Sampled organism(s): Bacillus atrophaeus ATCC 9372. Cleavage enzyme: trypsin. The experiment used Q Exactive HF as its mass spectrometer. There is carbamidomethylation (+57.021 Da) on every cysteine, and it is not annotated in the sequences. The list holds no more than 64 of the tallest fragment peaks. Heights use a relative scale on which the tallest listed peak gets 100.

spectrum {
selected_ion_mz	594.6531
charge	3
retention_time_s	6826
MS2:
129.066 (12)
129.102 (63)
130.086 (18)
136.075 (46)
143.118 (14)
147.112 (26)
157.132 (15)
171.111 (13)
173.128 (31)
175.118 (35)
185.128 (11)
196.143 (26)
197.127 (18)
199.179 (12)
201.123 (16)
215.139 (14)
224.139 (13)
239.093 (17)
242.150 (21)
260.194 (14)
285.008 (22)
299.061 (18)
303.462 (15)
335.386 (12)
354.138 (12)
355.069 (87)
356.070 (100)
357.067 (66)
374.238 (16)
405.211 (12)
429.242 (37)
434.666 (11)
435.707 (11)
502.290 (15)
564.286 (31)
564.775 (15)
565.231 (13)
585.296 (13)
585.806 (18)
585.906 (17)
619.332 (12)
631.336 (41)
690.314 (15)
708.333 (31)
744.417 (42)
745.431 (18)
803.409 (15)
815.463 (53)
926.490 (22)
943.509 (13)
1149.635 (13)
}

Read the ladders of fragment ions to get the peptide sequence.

Precursor m/z = 594.6531, charge = 3+, neutral mass = 1780.937 Da.

y ions read from the C-terminal end; the starting point is water plus a proton (19.018):
y1 147.112: +128.094 = K
y2 260.194: +113.082 = L/I
y3 374.238: +114.044 = N
y4 502.290: +128.052 = Q
y5 631.336: +129.046 = E
y6 744.417: +113.081 = L/I
y7 815.463: +71.046 = A
y8 943.509: +128.046 = Q
Step from the final y ion to the whole peptide (MH+): 838.44 = residues left unassigned

b series read N-terminus first; origin at a proton (1.007):
b2 242.150: +241.143 = a gap that could be L/I + Q
b3 405.211: +163.061 = Y

Across the two ladders, b 405.211 to the complement of y 943.509: 434.23 = residues left unassigned

Reading, N- to C-terminus: [gap 241.143]Y[gap 434.23]QALEQNLK (unresolved stretches are given as masses). L stands for leucine or isoleucine, which have the same mass.

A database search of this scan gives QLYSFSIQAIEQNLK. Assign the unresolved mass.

241.143: QL, 241.143 by calculation
434.23: SFSI, 434.217 by calculation
The peptide's calculated mass is 1780.936 Da.

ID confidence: 99%
Matched peaks: y1-18 = 129.102 | y1-17 = 130.086 | immonium Y = 136.075 | y1 = 147.112 | b2-18 = 224.139 | b2 = 242.150 | y2 = 260.194 | y3 = 374.238 | b3 = 405.211 | y4 = 502.290 | y5 = 631.336 | b6-18 = 708.333 | y6 = 744.417 | y7 = 815.463 | y8-17 = 926.490 | y8 = 943.509